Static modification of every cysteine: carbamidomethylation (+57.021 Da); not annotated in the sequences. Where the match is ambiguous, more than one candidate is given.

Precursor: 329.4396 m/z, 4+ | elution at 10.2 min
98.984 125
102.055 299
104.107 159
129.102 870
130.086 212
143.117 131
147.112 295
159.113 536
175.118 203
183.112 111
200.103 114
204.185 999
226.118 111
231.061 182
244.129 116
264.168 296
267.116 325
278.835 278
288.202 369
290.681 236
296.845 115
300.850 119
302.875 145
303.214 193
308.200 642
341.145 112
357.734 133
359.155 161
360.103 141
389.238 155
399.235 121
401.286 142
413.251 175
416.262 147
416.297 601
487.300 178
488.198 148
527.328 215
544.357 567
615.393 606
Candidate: LKDDEVAQLRK (confidence 99%)
Modified residues: none
Monoisotopic mass: 1313.7303 Da
Mass error: -0.8 ppm
Explained intensity: 52%
Protein: L-lactate dehydrogenase B chain (Ldhb, P16125)
Organism: Mus musculus
Precursor neutral mass: 1313.729 Da
Order not shown by the fragments: L1-E5
Peak labels: 147.112 (y1), 303.214 (y2), 416.297 (y3), 544.357 (y4), 615.393 (y5), 308.200 (y5²⁺), 357.734 (y6²⁺), 129.102 (y1-H2O), 130.086 (y1-NH3), 527.328 (y4-NH3), 264.168 (y4-NH3²⁺), 413.251 (y7-H2O²⁺), 359.155 (KDD internal), 360.103 (DDE internal), 488.198 (KDDE internal), 102.055 (immonium E)

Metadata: Derived from Mus musculus. Sample details: treatment: IgG control pull-down. Proteins were subjected to digestion with trypsin. Data were collected with HCD fragmentation on Q Exactive.